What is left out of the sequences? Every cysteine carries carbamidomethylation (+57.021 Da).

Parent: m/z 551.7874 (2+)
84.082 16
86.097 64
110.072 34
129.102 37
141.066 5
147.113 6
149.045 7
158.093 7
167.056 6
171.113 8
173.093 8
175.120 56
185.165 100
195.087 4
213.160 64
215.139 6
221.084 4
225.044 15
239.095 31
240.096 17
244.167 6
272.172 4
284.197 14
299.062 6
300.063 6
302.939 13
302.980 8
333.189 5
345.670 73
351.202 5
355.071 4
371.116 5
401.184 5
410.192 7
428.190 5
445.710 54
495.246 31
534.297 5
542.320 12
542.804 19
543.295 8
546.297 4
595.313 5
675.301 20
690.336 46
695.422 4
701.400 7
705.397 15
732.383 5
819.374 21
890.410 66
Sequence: LVAEHGYTGR (0.99)
Molecular formula: C48H75N15O15 | Theoretical neutral mass: 1101.5567 Da | Species: Frankia alni | Precursor neutral mass: 1101.560 Da | Order taken from the database: H5-Y7, T8-G9
Matched peaks: immonium L/I = 86.097, immonium H = 110.072, y1-NH3 = 158.093, internal VA = 171.113, y1 = 175.120, a2 = 185.165, internal HG = 195.087, b2 = 213.160, b3 = 284.197, y3 = 333.189, y6++ = 345.670, y7-H2O++ = 401.184, y7++ = 410.192, y8++ = 445.710, y9++ = 495.246, y6 = 690.336, y7 = 819.374, y8 = 890.410

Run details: This one is from Frankia alni ACN14a. The sample: strain: ACN14a. Peptides were produced with trypsin as the protease. MS used: Q Exactive.